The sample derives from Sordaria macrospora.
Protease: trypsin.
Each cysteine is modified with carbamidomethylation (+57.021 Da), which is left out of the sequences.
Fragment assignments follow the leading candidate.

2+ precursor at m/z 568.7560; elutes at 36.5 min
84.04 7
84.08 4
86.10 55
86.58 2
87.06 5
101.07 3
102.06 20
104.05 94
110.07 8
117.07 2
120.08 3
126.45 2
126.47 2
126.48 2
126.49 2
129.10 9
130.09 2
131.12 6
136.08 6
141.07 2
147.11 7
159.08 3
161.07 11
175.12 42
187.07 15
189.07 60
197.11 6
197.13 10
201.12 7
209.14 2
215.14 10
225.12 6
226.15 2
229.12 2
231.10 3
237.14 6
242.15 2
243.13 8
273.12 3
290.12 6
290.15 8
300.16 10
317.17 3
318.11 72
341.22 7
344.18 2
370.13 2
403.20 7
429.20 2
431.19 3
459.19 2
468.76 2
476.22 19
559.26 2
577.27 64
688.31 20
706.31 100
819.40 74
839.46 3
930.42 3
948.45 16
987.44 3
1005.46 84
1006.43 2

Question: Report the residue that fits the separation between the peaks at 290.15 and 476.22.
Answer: Difference 186.07, in line with tryptophan (W) (residue mass 186.08).

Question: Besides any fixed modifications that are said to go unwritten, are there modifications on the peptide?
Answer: None to report.

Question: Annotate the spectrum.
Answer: {"y1": 175.12, "y2": 290.15, "y3": 476.22, "y4": 577.27, "y5": 706.31, "y6": 819.40, "y8": 1005.46, "b2": 189.07, "b3": 318.11, "b4": 431.19, "y2-NH3": 273.12, "y3-NH3": 459.19, "y5-H2O": 688.31, "y8-H2O": 987.44, "a2": 161.07, "a3": 290.12, "a4": 403.20, "int. GE-CO": 159.08, "int. GE": 187.07, "int. EI-CO": 215.14, "int. EI-H2O": 225.12, "int. ET": 231.10, "int. EI": 243.13, "int. GEI": 300.16, "int. IET": 344.18, "int. GEIE": 429.20, "immonium E-H2O": 84.04, "immonium L/I": 86.10, "immonium E": 102.06, "immonium M": 104.05}

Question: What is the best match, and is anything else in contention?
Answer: MGEIETWDR - 99%

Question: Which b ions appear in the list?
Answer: b2, b3 and b4.

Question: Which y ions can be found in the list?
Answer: y1, y2, y3, y4, y5, y6 and y8.

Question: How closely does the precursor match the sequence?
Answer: The calculated m/z equals 568.7557; accordingly, the error equals +0.6 ppm.

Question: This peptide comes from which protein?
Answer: threonine--tRNA ligase (SMACR_03505, A0A8S8ZFC1), residues 505 to 513.